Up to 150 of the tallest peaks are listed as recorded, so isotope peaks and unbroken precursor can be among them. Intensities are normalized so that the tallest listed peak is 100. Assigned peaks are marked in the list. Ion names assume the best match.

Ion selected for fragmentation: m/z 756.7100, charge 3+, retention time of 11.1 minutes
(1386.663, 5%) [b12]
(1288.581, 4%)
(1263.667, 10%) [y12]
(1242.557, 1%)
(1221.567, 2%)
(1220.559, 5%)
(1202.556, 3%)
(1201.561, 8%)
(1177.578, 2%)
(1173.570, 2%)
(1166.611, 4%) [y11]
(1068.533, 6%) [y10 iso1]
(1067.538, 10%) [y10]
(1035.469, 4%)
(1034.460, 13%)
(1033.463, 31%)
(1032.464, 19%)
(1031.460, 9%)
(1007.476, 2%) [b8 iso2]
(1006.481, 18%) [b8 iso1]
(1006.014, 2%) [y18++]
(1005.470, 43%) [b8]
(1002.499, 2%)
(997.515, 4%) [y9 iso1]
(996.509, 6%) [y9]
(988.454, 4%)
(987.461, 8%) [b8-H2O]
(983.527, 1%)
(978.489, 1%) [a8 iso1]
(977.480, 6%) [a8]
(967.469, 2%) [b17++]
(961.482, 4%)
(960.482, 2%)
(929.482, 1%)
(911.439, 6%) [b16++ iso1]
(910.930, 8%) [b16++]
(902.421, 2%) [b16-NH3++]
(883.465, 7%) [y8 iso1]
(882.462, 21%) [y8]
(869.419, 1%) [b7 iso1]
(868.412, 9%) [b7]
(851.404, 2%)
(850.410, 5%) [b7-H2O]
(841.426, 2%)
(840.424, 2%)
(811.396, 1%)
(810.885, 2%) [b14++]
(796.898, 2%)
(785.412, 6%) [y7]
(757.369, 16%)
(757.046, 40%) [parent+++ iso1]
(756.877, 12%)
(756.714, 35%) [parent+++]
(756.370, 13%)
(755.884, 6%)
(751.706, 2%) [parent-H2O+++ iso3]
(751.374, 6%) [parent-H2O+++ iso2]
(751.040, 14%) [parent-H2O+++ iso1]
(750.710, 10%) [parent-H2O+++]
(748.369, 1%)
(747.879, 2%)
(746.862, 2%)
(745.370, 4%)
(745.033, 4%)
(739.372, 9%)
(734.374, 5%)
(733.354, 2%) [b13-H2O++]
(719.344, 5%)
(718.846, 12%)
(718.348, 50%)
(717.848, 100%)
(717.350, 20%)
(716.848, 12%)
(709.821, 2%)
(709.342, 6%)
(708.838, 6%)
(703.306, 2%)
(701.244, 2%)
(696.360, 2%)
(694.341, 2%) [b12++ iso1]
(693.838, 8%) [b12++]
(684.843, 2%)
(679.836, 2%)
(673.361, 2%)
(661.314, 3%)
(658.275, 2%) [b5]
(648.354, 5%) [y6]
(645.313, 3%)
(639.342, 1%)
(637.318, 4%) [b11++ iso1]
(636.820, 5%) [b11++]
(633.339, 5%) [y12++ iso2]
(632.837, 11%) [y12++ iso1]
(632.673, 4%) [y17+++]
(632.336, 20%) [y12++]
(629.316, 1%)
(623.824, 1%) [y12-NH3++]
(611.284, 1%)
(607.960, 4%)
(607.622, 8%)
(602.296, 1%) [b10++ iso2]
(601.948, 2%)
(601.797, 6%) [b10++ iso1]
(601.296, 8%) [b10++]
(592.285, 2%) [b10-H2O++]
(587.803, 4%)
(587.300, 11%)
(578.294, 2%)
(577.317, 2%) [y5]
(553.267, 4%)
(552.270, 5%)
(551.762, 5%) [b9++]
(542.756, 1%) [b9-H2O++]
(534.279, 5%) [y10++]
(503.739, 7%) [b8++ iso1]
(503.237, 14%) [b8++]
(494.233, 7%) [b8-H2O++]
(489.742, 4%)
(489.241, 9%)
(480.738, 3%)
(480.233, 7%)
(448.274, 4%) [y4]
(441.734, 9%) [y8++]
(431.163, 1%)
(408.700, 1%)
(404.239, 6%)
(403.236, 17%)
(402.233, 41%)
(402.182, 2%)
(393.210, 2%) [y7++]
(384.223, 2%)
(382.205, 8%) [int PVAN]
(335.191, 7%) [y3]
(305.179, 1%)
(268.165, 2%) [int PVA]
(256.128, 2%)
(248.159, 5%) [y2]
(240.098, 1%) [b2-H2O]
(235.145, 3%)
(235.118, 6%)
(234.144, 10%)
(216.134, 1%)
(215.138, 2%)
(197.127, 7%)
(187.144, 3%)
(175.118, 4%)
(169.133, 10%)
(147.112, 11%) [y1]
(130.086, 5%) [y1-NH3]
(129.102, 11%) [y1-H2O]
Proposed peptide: EQDQ(+0.98)RPLHPVANPHAEISTK
Probability: 0.70
Lower-ranked matches: EQ(+0.98)DQRPLHPVANPHAEISTK 0.15
Localization is not certain.
Source protein: Cell growth-regulating nucleolar protein (LYAR, Q9NX58) | Organism: Homo sapiens | Neutral mass: 2267.108 Da

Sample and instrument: The sample derives from Homo sapiens. Sample details: run type: fraction series; strain: HEK293; material: cells; dose: 1 mg peptide; fraction: 04. Proteins were proteolysed with trypsin. These are HCD spectra.